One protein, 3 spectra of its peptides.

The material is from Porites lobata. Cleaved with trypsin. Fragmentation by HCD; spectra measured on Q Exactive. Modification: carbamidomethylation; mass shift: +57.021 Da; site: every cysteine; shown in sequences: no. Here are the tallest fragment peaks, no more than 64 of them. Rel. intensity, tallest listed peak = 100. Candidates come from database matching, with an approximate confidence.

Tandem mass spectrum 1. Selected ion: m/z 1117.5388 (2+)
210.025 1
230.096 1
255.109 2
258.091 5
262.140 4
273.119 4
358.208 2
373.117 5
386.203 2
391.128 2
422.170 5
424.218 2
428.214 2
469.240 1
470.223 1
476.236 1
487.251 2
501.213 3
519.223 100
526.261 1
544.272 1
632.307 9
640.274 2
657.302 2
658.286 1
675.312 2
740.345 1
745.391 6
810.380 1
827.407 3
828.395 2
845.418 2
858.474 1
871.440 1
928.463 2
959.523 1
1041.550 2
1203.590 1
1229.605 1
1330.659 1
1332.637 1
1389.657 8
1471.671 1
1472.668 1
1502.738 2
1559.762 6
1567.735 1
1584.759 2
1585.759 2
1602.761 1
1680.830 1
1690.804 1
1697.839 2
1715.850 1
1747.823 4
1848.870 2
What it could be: {"GTNLTGMGLGEDETILIPCDK": "99%"}
Labelled peaks:
- 230.096: int. PC-CO
- 255.109: b3-H2O
- 258.091: int. PC
- 262.140: y2
- 273.119: b3
- 358.208: a4
- 373.117: int. PCD
- 386.203: b4
- 422.170: y3
- 469.240: b5-H2O
- 470.223: b5-NH3
- 487.251: b5
- 501.213: y4-H2O
- 519.223: y4
- 526.261: b6-H2O
- 544.272: b6
- 632.307: y5
- 657.302: b7-H2O
- 658.286: b7-NH3
- 675.312: b7
- 745.391: y6
- 827.407: b9-H2O
- 828.395: b9-NH3
- 845.418: b9
- 858.474: y7
- 959.523: y8
- 1203.590: y10
- 1332.637: y11
- 1389.657: y12
- 1471.671: b15-H2O
- 1472.668: b15-NH3
- 1502.738: y13
- 1559.762: y14
- 1584.759: b16-H2O
- 1585.759: b16-H2O isotope
- 1602.761: b16
- 1690.804: y15
- 1697.839: b17-H2O
- 1715.850: b17
- 1747.823: y16
- 1848.870: y17

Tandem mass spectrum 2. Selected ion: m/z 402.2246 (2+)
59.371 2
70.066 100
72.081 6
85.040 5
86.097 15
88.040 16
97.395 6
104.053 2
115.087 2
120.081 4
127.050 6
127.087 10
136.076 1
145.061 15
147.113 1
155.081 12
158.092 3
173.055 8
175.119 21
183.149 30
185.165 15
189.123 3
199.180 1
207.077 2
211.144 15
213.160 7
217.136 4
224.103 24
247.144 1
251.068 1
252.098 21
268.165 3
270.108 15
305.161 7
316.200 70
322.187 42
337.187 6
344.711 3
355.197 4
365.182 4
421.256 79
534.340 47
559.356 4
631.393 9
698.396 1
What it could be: {"DGPLVFR": "99%"}
Labelled peaks:
- 70.066: imm(P)
- 72.081: imm(V)
- 86.097: imm(L/I)
- 88.040: a1
- 120.081: imm(F)
- 127.087: int. GP-CO
- 145.061: a2
- 155.081: int. GP
- 158.092: y1-NH3
- 173.055: b2
- 175.119: y1
- 183.149: int. PL-CO
- 185.165: int. LV-CO
- 211.144: int. PL
- 213.160: int. LV
- 247.144: int. VF
- 252.098: b3-H2O
- 268.165: int. GPL
- 270.108: b3
- 305.161: y2-NH3
- 316.200: y5²⁺
- 322.187: y2
- 344.711: y6²⁺
- 365.182: b4-H2O
- 421.256: y3
- 534.340: y4
- 631.393: y5

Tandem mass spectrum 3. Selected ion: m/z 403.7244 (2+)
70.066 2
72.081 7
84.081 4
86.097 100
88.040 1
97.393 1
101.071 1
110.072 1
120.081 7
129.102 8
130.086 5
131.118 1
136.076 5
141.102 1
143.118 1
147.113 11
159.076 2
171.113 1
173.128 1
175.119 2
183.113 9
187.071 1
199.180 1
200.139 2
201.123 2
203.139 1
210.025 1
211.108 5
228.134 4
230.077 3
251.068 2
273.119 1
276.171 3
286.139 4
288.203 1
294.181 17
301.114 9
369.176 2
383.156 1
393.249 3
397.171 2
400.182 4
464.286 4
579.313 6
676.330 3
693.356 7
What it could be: {"LNDAVFK": "99%"}
Labelled peaks:
- 72.081: imm(V)
- 84.081: imm(K-NH3)
- 86.097: imm(L/I)
- 88.040: imm(D)
- 120.081: imm(F)
- 129.102: y1-H2O
- 130.086: y1-NH3
- 143.118: int. AV-CO
- 147.113: y1
- 159.076: int. DA-CO
- 171.113: int. AV
- 187.071: int. DA
- 200.139: a2
- 211.108: b2-NH3
- 228.134: b2
- 230.077: int. ND
- 276.171: y2-H2O
- 286.139: int. DAV
- 294.181: y2
- 301.114: int. NDA
- 393.249: y3
- 397.171: b4-NH3
- 400.182: int. NDAV
- 464.286: y4
- 579.313: y5
- 676.330: y6-NH3
- 693.356: y6

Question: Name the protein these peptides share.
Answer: Uncharacterized protein (PLOB_00041984, A0ABN8PDR6).

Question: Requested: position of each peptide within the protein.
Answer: GTNLTGMGLGEDETILIPCDK (213-233), LNDAVFK (528-534), DGPLVFR (683-689).

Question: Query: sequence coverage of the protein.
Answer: 4%, that is 35 of 868 residues.